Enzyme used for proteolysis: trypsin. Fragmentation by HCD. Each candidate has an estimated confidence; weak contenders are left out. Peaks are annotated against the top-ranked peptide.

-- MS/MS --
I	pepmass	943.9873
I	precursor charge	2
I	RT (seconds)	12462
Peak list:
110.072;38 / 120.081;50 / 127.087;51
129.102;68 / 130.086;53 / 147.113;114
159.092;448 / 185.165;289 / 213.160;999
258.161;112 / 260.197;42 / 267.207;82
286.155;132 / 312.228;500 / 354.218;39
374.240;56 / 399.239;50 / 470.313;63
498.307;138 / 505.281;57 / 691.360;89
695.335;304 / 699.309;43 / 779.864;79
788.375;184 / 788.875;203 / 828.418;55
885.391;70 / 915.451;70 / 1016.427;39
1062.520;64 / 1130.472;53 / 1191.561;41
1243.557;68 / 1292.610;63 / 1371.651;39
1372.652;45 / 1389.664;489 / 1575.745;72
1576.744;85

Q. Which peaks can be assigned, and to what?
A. 110.072 is immonium H | 120.081 is immonium F | 129.102 is y1-H2O+ | 130.086 is y1-NH3+ | 147.113 is y1+ | 159.092 is immonium W | 185.165 is a2+ | 213.160 is b2+ | 258.161 is VW-CO internal | 260.197 is y2+ | 286.155 is VW internal | 312.228 is b3+ | 374.240 is y3+ | 399.239 is LVW internal | 470.313 is a4+ | 498.307 is b4+ | 505.281 is y4+ | 691.360 is y5+ | 695.335 is y11++ | 699.309 is PTEFSH internal | 779.864 is y12-NH3++ | 788.375 is y12++ | 788.875 is y12++ iso1 | 828.418 is y6+ | 915.451 is y7+ | 1062.520 is y8+ | 1191.561 is y9+ | 1292.610 is y10+ | 1371.651 is y11-H2O+ | 1372.652 is y11-H2O+ iso1 | 1389.664 is y11+ | 1575.745 is y12+ | 1576.744 is y12+ iso1

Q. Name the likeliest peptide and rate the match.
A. VLVWPTEFSHWMNIK
Confidence: 99%
Could also be: none close

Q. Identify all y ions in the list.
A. y1, y2, y3, y4, y5, y6, y7, y8, y9, y10, y11 and y12.

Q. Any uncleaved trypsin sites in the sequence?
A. No missed sites.